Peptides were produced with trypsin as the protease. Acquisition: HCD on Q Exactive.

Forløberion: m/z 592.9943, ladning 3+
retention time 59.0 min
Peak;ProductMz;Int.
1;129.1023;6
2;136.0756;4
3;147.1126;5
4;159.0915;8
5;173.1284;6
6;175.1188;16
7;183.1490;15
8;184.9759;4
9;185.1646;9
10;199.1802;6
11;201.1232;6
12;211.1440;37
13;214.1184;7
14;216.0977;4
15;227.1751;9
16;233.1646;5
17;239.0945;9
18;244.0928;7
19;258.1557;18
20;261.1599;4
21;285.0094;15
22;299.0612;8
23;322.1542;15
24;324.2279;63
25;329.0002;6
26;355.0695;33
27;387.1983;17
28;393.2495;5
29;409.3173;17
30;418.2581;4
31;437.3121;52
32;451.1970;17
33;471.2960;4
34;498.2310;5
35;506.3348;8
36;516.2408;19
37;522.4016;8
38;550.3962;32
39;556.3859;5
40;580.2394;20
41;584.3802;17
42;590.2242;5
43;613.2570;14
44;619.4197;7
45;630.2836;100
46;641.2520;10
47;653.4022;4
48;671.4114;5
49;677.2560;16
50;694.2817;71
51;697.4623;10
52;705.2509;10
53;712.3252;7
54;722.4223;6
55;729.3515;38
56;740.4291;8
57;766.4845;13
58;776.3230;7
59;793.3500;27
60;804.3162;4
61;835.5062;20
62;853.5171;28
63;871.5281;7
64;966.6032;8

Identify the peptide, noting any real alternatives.
  IPLIIFSSLVNEEM[Oxidation]R, firm

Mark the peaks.
175.12 [y1] | 322.15 [y2] | 451.20 [y3] | 580.24 [y4] | 694.28 [y5] | 793.35 [y6] | 211.14 [b2] | 324.23 [b3] | 437.31 [b4] | 550.40 [b5] | 697.46 [b6] | 871.53 [b8] | 258.16 [y2-CH4SO] | 387.20 [y3-CH4SO] | 516.24 [y4-CH4SO] | 630.28 [y5-CH4SO] | 677.26 [y5-NH3] | 729.35 [y6-CH4SO] | 776.32 [y6-NH3] | 766.48 [b7-H2O] | 853.52 [b8-H2O] | 966.60 [b9-H2O] | 183.15 [a2] | 409.32 [a4] | 522.40 [a5] | 173.13 [internal-SL-CO] | 199.18 [internal-LI-CO] | 201.12 [internal-SL] | 214.12 [internal-VN] | 216.10 [internal-NE-CO] | 227.18 [internal-LI] | 233.16 [internal-IF-CO] | 244.09 [internal-NE] | 261.16 [internal-IF] | 584.38 [internal-PLIIF] | 671.41 [internal-PLIIFS]

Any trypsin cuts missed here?
None were missed.

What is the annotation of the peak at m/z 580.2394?
The annotation at m/z 580.2394 is y4, which stands for the last 4 residues (EEMR), charge 1+.

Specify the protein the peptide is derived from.
Stage 0 sporulation protein A homolog (cheV, C7G6V9), residues 255 to 269.